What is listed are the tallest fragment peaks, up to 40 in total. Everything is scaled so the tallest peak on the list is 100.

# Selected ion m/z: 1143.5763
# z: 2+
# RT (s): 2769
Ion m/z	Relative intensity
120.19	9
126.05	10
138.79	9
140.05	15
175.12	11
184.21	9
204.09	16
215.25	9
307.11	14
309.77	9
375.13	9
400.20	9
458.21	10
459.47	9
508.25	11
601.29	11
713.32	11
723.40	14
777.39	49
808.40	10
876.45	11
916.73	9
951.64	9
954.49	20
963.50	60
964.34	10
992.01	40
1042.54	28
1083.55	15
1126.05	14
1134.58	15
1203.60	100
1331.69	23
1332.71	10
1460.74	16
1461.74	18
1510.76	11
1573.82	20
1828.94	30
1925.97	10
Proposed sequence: MATGPPGTLEKPTEVPTAFGER (firm)
PTMs: none; Elemental formula: C100H160N26O33S; Calculated monoisotopic mass: 2285.1362 Da; Protein: Cytochrome c oxidase subunit 5B, mitochondrial-like (LOC116293576, A0A6P8HW62); Neutral mass: 2285.138 Da; Stretches of unproven order: M1-A2, T3-P5, P6-T8, P12-E14, P16-A18, G20-E21
Marked peaks:
mz,ion
175.12,y1
508.25,y4
777.39,y7
876.45,y8
1203.60,y11
1331.69,y12
1460.74,y13
1573.82,y14
1828.94,y17
1042.54,y20++
458.21,b5
713.32,b8
1083.55,b11
1925.97,b19
808.40,b9-H2O
1134.58,prec-H2O++
1461.74,y13 isotope

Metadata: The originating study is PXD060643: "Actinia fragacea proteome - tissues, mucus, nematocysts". organism=Actinia fragacea. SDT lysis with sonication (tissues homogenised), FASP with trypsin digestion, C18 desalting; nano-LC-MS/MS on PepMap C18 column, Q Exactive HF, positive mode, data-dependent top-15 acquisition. Enzyme: trypsin. The data come from Q Exactive HF.